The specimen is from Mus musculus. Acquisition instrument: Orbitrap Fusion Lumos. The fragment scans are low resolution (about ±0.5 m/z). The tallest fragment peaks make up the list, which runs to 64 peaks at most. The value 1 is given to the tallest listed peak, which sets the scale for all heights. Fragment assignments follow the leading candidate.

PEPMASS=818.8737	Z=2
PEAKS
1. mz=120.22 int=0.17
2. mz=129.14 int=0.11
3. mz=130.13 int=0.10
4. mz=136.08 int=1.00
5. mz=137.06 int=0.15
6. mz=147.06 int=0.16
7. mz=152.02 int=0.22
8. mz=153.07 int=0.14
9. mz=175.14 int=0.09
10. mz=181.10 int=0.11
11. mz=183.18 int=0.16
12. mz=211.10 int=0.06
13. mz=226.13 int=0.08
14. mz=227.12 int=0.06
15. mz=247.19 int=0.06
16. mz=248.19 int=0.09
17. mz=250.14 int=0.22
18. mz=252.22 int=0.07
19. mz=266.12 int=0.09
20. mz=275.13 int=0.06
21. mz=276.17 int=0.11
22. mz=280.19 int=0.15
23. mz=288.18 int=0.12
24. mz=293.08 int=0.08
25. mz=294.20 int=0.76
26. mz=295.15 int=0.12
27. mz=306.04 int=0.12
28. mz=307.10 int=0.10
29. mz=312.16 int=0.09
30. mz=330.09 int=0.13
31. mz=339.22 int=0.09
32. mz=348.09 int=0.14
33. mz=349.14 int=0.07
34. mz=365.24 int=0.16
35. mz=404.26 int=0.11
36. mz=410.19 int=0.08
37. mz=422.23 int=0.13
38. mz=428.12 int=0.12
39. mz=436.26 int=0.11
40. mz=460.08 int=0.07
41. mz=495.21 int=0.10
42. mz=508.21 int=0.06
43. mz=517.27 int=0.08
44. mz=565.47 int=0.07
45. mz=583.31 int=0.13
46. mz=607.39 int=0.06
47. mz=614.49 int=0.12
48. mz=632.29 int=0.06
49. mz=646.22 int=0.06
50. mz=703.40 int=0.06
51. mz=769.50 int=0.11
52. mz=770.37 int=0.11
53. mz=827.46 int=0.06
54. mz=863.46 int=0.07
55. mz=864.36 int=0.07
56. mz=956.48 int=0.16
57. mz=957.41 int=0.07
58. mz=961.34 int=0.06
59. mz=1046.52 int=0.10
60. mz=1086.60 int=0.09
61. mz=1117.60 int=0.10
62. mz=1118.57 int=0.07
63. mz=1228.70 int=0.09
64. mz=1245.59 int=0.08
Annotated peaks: immonium F (120.22), y1-H2O+ (129.14), immonium Y (136.08), y1+ (147.06), b2-H3PO4+ (181.10), y2-H2O+ (276.17), y2+ or b3-H3PO4+ (294.20), y3+ (365.24), b4-H3PO4+ (422.23), y4+ (436.26), y9++ (495.21), y5-H2O+ (565.47), y5+ (583.31), b7-H3PO4+ (607.39), y12-H2O++ (614.49), y7+ (769.50), b9-H3PO4+ (827.46), b10-H3PO4+ (956.48), b10-H3PO4+ 13C (957.41), y10+ (1046.52), y11+ (1117.60), y11+ 13C (1118.57), y12+ or b13-H3PO4+ (1245.59)
Best match: T[Phospho]PIQAGGYGEFAAFK
How sure: 99%
Also possible: none found
Modified residues: phosphorylation on T1
Molecular formula: C73H106N17O24P
Theoretical neutral mass: 1635.7334 Da
Intensity explained: 50%
Observed mass: 1635.733 Da
Residues whose order the peaks leave open: T1-Q4, G7-Y8, G9-E10, A13-F14